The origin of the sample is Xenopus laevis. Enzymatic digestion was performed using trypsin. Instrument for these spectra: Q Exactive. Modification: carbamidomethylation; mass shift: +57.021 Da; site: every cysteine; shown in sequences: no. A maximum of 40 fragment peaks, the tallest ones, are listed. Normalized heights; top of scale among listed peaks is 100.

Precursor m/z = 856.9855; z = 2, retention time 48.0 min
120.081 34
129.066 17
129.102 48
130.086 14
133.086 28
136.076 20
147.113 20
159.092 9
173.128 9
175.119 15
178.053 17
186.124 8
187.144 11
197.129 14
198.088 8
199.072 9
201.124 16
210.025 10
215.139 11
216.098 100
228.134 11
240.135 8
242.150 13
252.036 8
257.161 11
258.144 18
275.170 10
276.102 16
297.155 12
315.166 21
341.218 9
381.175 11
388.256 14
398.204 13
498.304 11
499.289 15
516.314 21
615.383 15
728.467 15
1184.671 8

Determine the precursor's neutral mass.
Taking the proton mass 1.00728 off the m/z and then multiplying by 2 gives 1711.956 Da.

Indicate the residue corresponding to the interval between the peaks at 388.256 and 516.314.
The separation is 128.058, consistent with glutamine (Q) at residue mass 128.059.

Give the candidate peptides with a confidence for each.
TNVTLENNVLVQLQK
Match confidence: 99%

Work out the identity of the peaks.
147.113 -> y1 +K; 275.170 -> y2 +Q; 388.256 -> y3 +L; 516.314 -> y4 +Q; 615.383 -> y5 +V; 728.467 -> y6 +L; 1184.671 -> y10; 216.098 -> b2 +TN; 315.166 -> b3 +V; 129.102 -> y1-H2O; 130.086 -> y1-NH3; 257.161 -> y2-H2O; 258.144 -> y2-NH3; 498.304 -> y4-H2O; 499.289 -> y4-NH3; 198.088 -> b2-H2O; 199.072 -> b2-NH3; 297.155 -> b3-H2O; 398.204 -> b4-H2O; 173.128 -> VT-CO internal; 187.144 -> TL-CO internal; 197.129 -> TL-H2O internal; 201.124 -> VT internal; 215.139 -> TL internal; 228.134 -> VQ internal; 242.150 -> QL internal; 341.218 -> LVQ internal

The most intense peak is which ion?
For m/z 216.098, the assignment is b2: the first 2 residues (TN), charge 1+.